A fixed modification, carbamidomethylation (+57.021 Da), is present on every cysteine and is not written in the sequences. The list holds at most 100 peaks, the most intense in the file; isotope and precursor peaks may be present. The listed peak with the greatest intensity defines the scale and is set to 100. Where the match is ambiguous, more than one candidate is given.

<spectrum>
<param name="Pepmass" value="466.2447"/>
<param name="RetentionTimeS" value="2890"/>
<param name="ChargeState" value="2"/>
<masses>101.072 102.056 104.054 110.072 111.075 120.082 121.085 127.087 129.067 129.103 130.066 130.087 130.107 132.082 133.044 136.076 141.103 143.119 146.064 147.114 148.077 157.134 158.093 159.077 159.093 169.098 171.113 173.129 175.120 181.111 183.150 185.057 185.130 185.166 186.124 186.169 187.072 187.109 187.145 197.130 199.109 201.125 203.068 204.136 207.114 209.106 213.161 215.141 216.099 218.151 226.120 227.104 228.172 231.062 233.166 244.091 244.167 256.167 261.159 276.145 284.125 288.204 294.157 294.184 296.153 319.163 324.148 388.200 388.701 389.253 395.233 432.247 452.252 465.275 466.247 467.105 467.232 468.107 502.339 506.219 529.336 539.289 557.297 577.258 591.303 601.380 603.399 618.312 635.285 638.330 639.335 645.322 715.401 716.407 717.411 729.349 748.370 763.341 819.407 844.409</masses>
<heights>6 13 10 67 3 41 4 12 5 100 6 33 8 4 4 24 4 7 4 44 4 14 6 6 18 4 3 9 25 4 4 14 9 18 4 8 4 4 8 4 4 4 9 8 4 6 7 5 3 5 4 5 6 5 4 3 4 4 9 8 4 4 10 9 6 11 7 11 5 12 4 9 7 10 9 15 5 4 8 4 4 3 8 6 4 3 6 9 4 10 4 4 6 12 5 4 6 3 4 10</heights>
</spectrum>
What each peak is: 147.114 y(1); 294.184 y(2); 395.233 y(3); 452.252 y(4); 638.330 y(5); 388.200 y(6)^2; 294.157 b(3); 130.087 y(1)-17; 276.145 b(3)-18; 129.103 a(2); 466.247 precursor^2; 159.077 int(GT); 296.153 int(HW-28); 324.148 int(HW); 110.072 Imm-H; 120.082 Imm-F; 159.093 Imm-W; 111.075 Imm-H isotope; 121.085 Imm-F isotope; 130.107 a(2) isotope; 388.701 y(6)^2 isotope; 639.335 y(5) isotope
Call: GVHWGTFK (99%)
Mods: none
Calculated monoisotopic mass: 930.4712 Da
Error: +3.9 ppm
Explained intensity: 44%
Bond coverage: 6 of 7
From protein: N-acetylphosphatidylethanolamine-hydrolyzing phospholipase D (CAALFM_C100470CA, Q5ABA9)
Residues: 385-392
Neutral mass: 930.475 Da
Order taken from the database: G1-V2

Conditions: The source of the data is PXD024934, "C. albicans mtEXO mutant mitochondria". The sample is from Candida albicans. Digested with trypsin. Instrument used: LTQ Orbitrap Elite. Fragmentation used: HCD.